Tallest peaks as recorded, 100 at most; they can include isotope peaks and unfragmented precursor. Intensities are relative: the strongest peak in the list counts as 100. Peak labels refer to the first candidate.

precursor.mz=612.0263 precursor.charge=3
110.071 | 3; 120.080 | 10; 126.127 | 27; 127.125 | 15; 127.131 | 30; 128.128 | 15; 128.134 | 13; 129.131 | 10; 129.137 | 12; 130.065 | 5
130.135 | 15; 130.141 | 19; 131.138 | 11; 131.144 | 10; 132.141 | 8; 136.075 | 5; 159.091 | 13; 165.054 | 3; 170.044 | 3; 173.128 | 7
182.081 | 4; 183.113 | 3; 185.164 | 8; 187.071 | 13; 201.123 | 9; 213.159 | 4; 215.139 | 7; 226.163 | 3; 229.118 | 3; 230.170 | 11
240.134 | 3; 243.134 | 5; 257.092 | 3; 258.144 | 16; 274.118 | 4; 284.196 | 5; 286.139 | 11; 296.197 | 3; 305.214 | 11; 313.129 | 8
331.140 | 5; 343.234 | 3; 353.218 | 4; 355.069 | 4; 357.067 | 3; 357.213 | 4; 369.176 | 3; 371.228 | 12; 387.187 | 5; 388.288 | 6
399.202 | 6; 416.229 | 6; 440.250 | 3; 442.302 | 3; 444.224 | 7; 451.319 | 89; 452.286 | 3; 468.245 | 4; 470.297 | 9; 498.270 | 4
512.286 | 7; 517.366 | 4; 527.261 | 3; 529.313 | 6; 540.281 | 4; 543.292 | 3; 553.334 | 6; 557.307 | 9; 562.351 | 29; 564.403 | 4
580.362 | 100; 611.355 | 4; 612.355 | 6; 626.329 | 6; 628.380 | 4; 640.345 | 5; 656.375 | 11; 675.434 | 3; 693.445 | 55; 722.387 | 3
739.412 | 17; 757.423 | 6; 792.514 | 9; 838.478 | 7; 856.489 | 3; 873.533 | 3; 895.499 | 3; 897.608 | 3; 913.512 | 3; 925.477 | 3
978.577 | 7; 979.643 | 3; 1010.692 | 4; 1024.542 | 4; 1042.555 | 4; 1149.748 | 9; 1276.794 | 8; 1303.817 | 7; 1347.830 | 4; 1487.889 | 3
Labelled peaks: 451.319 = y1, 226.163 = y1++, 580.362 = y2, 693.445 = y3, 792.514 = y4, 978.577 = y6, 274.118 = b2, 331.140 = b3, 444.224 = b4, 557.307 = b5, 656.375 = b6, 757.423 = b7, 856.489 = b8, 913.512 = b9, 1042.555 = b10, 562.351 = y2-H2O, 675.434 = y3-H2O, 313.129 = b3-H2O, 739.412 = b7-H2O, 838.478 = b8-H2O, 895.499 = b9-H2O, 1024.542 = b10-H2O, 416.229 = a4, 529.313 = a5, 628.380 = a6, 173.128 = internal VT-CO, 183.113 = internal VT-H2O, 185.164 = internal LV-CO, 187.071 = internal GE, 201.123 = internal VT, 213.159 = internal LV, 215.139 = internal LE-CO, 229.118 = internal EV, 240.134 = internal SGL-H2O, 243.134 = internal LE, 258.144 = internal SGL, 284.196 = internal GLL, 286.139 = internal VGE, 357.213 = internal VTVG, 371.228 = internal SGLL, 387.187 = internal TVGE, 159.091 = imm W, 305.214 = whole tag, 126.127 = tag reporter, 127.125 = tag reporter, 127.131 = tag reporter, 128.128 = tag reporter, 128.134 = tag reporter, 129.131 = tag reporter, 129.137 = tag reporter, 130.135 = tag reporter, 130.141 = tag reporter, 131.138 = tag reporter, 131.144 = tag reporter, 132.141 = tag reporter
Call: WSGLLVTVGEVLEK(+304.21) [0.99]
Monoisotopic mass: 1833.0572 Da
Mass error: -0.1 ppm
Source protein: Protein PRRC1 (Prrc1, Q3UPH1)
Measured neutral mass: 1833.057 Da

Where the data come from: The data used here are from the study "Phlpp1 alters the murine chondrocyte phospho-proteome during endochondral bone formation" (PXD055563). Species of origin: Mus musculus. Sample details: material: chondrocytes; extract: total protein (unenriched); fraction: 10. Enzymatic digestion was performed using trypsin. Acquisition instrument: Orbitrap Fusion Lumos.